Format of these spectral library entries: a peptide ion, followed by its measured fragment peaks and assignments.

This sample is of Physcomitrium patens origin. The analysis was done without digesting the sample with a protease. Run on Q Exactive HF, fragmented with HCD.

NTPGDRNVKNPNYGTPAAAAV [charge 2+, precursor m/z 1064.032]
161.081,18%
178.197,25%
178.207,13%
204.087,29%
231.134,18%
240.134,17% (internal PAA)
311.172,20% (internal PAAA)
382.209,26% (internal PAAAA)
441.271,22%
499.288,100% (y6)
814.893,18% (b15++)
821.937,13% (y16++)
826.910,16%
854.413,24% (b8)
862.431,15%
890.437,13%
897.946,13%
898.448,17%
898.941,20% (b17++)
925.950,21% (b18-NH3++)
934.458,34% (y10)
956.486,55% (y19++)
960.970,13% (b19-H2O++)
961.466,25% (b19-NH3++)
969.976,51% (b19++)
982.506,46% (b9)
996.986,25% (b20-NH3++)
1005.494,43% (b20++)
1014.498,15% (y11-NH3)
1031.516,64% (y11)
1042.022,12%
1047.015,13%
1055.027,60% (prec-H2O++)
1079.526,13% (b10-NH3)
1096.550,92% (b10)
1145.561,18% (y12)
1307.645,20% (b12)
1470.707,24% (b13)
1610.767,23% (b15-H2O)
1628.779,56% (b15)
Posterior probability: 99%

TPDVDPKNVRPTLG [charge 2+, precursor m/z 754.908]
129.102,6%
138.054,4%
162.076,3%
171.112,6% (a2)
178.197,6%
178.207,4%
199.107,6% (b2)
204.086,4%
213.086,3% (internal PD)
226.155,2% (internal PK)
296.124,3% (b3-H2O)
314.134,15% (b3)
385.208,8% (a4)
387.224,4% (y4)
395.192,3% (b4-H2O)
413.203,12% (b4)
427.182,8% (internal PDVD)
484.204,4%
491.296,31% (y9++)
510.220,5% (b5-H2O)
528.230,50% (b5)
543.326,6% (y5)
548.810,2% (y10++)
598.343,14% (y11++)
642.393,4% (y6)
647.347,3% (y12-NH3++)
655.857,18% (y12++)
704.383,21% (y13++)
717.392,6% (b13++)
732.894,23%
736.900,2%
745.902,20% (prec-H2O++)
884.528,2% (y8)
966.487,3% (b9)
981.584,100% (y9)
1096.611,22% (y10)
1122.588,3% (b10)
1195.678,4% (y11)
1208.697,3%
1310.706,9% (y12)
Posterior probability: 99%

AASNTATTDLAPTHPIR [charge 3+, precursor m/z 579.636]
143.082,12% (b2)
178.195,17%
178.205,33%
184.169,6%
185.092,7%
202.082,8%
203.103,15%
204.087,7%
230.114,10% (b3)
231.097,9%
283.140,10%
298.201,10%
301.151,6%
355.070,18%
357.068,31%
360.711,15% (y6++)
366.176,100%
381.177,7%
385.256,17% (y3)
526.606,7%
560.809,7% (y10++)
603.346,12%
611.333,14% (y11++)
646.850,10% (y12++)
647.352,14% (y12++ 13C)
695.669,19%
697.375,8% (y13++)
720.415,51% (y6)
732.681,7%
738.682,7%
739.016,11%
759.436,34%
789.398,7% (y15-NH3++)
791.452,17% (y7)
797.909,9% (y15++)
814.358,9%
827.420,7%
858.501,7%
904.535,7% (y8)
1019.562,8% (y9)
Posterior probability: 99%

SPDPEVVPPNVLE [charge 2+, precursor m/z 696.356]
126.055,5%
129.102,12%
133.086,23%
148.060,10% (y1)
148.093,5%
148.102,7%
162.076,12%
177.112,10%
180.087,7%
183.113,6%
185.044,6%
202.107,8%
227.103,5% (internal PE)
261.145,29% (y2)
300.119,5% (b3)
309.156,31% (internal PPN)
326.171,10% (internal PEV)
326.208,7%
380.230,11%
408.225,26% (internal VPPN)
411.206,10%
425.240,6% (internal PEVV)
439.182,6% (internal PDPE)
498.212,5%
521.309,10% (internal PPNVL)
526.215,5% (b5)
538.253,5% (internal PDPEV)
566.287,9%
597.289,7% (a6)
625.284,29% (b6)
668.362,100% (y6)
677.856,12%
706.342,12% (b7-H2O)
724.352,87% (b7)
736.369,5%
821.406,7% (b8)
940.957,6%
945.482,8%
1032.501,67% (b10)
1131.568,32% (b11)
Posterior probability: 98%

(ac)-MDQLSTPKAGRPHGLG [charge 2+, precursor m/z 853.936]
161.081,9%
162.076,17%
168.065,11%
178.197,28%
178.207,16%
197.129,10%
204.086,19%
230.114,16%
244.093,27% (internal DQ)
286.176,36%
306.112,10%
356.119,14%
365.219,9%
417.145,45% (b3)
454.267,25%
455.286,14%
480.256,10% (y5)
530.228,32% (b4)
545.811,10% (y11++)
599.250,13% (b5-H2O)
617.261,9% (b5)
646.354,19%
693.380,13% (y7)
700.297,10% (b6-H2O)
709.897,21% (y14++)
742.200,13%
742.285,11%
764.417,16% (y8)
767.411,13% (y15++)
831.426,10%
831.928,13%
835.927,18%
844.931,24% (prec-H2O++)
845.429,35% (prec-NH3++)
989.564,100% (y10)
1090.613,21% (y11)
1166.007,13%
1177.643,51% (y12)
1227.606,10% (b11)
1290.729,11% (y13)
Posterior probability: 99%